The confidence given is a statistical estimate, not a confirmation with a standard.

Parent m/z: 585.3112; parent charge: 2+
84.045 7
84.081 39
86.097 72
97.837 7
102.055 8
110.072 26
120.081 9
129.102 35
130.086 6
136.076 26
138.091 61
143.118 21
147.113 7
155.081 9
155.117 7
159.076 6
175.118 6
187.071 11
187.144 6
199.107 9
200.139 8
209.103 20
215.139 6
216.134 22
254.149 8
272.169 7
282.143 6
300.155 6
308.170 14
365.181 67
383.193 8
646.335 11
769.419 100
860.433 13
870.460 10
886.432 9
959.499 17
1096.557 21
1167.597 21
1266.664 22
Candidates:
  EGLTPTE[Carbamidomethyl]IPR: 70%
  anything else: 30%
Observed mass: 1168.608 Da
What each peak is: 84.045: Imm-E-H2O, 86.097: Imm-L/I, 102.055: a1, 159.076: a2, 175.118: y1, 187.071: b2, 272.169: y2, 282.143: b3-H2O, 300.155: b3, 383.193: b4-H2O, 769.419: y6, 870.460: y7

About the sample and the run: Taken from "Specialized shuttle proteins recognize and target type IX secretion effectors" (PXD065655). The sample under study is from Flavobacterium johnsoniae. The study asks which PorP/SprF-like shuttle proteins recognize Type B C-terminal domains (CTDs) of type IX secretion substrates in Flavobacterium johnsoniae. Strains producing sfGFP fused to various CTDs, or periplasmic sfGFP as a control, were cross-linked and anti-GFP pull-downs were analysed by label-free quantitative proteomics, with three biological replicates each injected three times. Sample conditions: strain: CJ1827 (streptomycin-resistant derivative of ATCC 17061); material: cell lysate; medium: Casitone Yeast Extract (CYE); extract: anti-GFP co-immunoprecipitation after DSSO cross-linking. Proteins were digested with trypsin. Instrument: Q Exactive Plus. The software merged each recognised isotope cluster into one peak at charge 1.